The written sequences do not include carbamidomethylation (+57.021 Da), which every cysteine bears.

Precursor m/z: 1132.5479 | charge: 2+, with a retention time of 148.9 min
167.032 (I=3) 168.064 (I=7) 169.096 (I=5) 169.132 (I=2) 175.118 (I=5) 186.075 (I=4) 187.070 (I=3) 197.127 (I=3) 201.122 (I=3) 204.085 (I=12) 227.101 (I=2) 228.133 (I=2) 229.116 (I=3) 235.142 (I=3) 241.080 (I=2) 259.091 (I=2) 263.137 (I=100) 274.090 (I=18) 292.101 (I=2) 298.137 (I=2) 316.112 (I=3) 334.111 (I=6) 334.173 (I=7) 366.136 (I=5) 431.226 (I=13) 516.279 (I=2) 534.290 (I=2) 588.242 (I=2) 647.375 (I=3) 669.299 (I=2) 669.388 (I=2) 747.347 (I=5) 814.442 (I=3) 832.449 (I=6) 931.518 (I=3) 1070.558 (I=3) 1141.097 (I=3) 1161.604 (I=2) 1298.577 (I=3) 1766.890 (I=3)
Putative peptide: YVASLLGGAVTEVEEGEEPAPF
Confidence: fairly confident
Close rivals: n/a
Calculated mass: 2263.0896 Da; Precursor mass error: -3.7 ppm; Intensity explained: 65%; Bond coverage: 8 of 21; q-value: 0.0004; Taxon: Sparus aurata; Neutral mass: 2263.081 Da; Cleavage: one end was not made by the enzyme
Identified fragments:
167.032 (I=3)(unassigned) 168.064 (I=7)(unassigned) 169.096 (I=5)(int. PA) 169.132 (I=2)(unassigned) 175.118 (I=5)(unassigned) 186.075 (I=4)(unassigned) 187.070 (I=3)(int. EG) 197.127 (I=3)(unassigned) 201.122 (I=3)(int. SL) 204.085 (I=12)(unassigned) 227.101 (I=2)(int. EP) 228.133 (I=2)(int. LGG) 229.116 (I=3)(int. EV) 235.142 (I=3)(a2) 241.080 (I=2)(int. EE-H2O) 259.091 (I=2)(int. EE) 263.137 (I=100)(b2) 274.090 (I=18)(unassigned) 292.101 (I=2)(unassigned) 298.137 (I=2)(int. EPA) 316.112 (I=3)(int. EEG) 334.111 (I=6)(unassigned) 334.173 (I=7)(b3) 366.136 (I=5)(unassigned) 431.226 (I=13)(y4) 516.279 (I=2)(b5-H2O) 534.290 (I=2)(b5) 588.242 (I=2)(unassigned) 647.375 (I=3)(b6) 669.299 (I=2)(unassigned) 669.388 (I=2)(unassigned) 747.347 (I=5)(unassigned) 814.442 (I=3)(b9-H2O) 832.449 (I=6)(b9) 931.518 (I=3)(b10) 1070.558 (I=3)(unassigned) 1141.097 (I=3)(unassigned) 1161.604 (I=2)(b12) 1298.577 (I=3)(unassigned) 1766.890 (I=3)(unassigned)

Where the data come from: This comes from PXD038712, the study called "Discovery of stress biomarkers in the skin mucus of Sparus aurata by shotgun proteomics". The sample under study is from Sparus aurata. Conditions of this sample: material: skin mucus; treatment: hypoxia. The digest was prepared with trypsin. The data come from Q Exactive.